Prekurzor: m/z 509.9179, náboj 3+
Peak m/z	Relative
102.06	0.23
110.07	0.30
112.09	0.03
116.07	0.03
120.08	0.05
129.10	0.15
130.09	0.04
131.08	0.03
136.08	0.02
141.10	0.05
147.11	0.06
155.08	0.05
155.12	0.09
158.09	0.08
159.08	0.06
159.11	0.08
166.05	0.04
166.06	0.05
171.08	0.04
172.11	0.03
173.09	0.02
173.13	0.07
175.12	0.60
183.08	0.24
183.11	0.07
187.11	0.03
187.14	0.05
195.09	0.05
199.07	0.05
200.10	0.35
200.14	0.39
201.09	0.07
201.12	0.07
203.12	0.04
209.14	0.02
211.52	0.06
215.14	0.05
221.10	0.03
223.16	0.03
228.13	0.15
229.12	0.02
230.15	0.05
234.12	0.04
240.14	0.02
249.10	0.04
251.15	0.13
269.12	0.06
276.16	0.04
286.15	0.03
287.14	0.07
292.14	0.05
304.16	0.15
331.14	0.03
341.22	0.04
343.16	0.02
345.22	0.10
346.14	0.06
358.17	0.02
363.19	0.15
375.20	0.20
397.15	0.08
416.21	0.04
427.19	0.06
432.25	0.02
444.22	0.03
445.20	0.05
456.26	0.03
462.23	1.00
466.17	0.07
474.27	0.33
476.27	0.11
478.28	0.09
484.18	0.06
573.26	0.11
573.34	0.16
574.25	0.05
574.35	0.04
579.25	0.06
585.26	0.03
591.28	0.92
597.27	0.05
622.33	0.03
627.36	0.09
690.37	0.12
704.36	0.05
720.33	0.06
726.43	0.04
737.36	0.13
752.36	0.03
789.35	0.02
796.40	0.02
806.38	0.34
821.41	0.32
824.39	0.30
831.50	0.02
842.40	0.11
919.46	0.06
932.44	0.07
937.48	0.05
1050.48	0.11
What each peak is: y1 (175.12), y2 (304.16), y3 (375.20), y4 (462.23), y5 (591.28), y6 (704.36), y10 (1050.48), b2 (228.13), b3 (341.22), b4 (478.28), b6 (622.33), b7 (737.36), b8 (824.39), b9 (937.48), y1-NH3 (158.09), y2-H2O (286.15), y2-NH3 (287.14), y3-NH3 (358.17), y4-H2O (444.22), y4-NH3 (445.20), y5-H2O (573.26), y5-NH3 (574.25), y11-H2O²⁺ (585.26), b7-NH3 (720.33), b8-H2O (806.38), b9-H2O (919.46), a2 (200.14), a8 (796.40), internal SA-CO (131.08), internal SA (159.08), internal AE-CO (173.09), internal SL-CO (173.13), internal AE-H2O (183.08), internal SL-H2O (183.11), internal HG (195.09), internal AE (201.09), internal SL (201.12), internal IH-CO (223.16), internal IH (251.15), internal HGSD (397.15), E immonium (102.06), H immonium (110.07), R-NH3 immonium (112.09)
Top candidate: NIIHGSDSLESAER, probability 0.99
PTMs: none
Mass error: -0.4 ppm
Explained intensity: 62%
Cleavages seen: 11 of 13
Species: Bacillus subtilis
Precursor neutral mass: 1526.732 Da
Order taken from the database: N1-I2, G5-S6

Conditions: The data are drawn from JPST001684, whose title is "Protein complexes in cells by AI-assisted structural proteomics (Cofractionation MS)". Taxonomy: Bacillus subtilis subsp. subtilis str. 168. Sample details: strain: 168. The protein sample was treated with trypsin for digestion. Instrument: Q Exactive.